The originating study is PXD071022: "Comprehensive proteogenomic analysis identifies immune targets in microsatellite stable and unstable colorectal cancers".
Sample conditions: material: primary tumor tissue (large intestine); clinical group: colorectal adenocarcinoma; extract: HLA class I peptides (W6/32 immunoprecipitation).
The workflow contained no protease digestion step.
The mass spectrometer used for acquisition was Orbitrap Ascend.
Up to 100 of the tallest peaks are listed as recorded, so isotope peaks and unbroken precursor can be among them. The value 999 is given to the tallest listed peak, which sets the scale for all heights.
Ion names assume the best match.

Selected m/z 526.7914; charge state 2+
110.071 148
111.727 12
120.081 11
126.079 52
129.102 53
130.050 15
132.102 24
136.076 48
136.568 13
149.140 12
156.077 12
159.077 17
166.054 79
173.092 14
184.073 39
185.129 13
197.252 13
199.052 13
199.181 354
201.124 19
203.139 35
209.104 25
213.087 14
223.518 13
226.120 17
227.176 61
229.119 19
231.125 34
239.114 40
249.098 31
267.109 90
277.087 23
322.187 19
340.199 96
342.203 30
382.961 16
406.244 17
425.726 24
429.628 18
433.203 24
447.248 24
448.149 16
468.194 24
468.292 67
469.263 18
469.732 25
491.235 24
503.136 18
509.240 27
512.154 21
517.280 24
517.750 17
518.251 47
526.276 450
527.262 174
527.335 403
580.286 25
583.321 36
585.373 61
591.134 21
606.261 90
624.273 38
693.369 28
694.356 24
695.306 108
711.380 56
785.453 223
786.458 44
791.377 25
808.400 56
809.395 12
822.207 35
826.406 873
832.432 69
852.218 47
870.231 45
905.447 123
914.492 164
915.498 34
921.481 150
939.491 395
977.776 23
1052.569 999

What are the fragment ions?
immonium H 110.071, y1 132.102, y2-H2O 185.129, a2 199.181, int. ID-CO 201.124, y2 203.139, int. HA 209.104, b2 227.176, int. ID 229.119, y3-H2O 322.187, y3 340.199, b3 342.203, b7^2 425.726, y4 468.292, y5 583.321, y6-H2O 693.369, y6-NH3 694.356, y6 711.380, y7-H2O 808.400, y7 826.406, b7-H2O 832.432, b8 921.481, y8 939.491, p 1052.569

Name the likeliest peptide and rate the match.
IIDQDKHAL
ID confidence: firm, 99%
Alternative assignments: none in contention

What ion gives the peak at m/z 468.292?
The ion at m/z 468.292 is y4, corresponding to the last 4 residues (KHAL), charge 1+.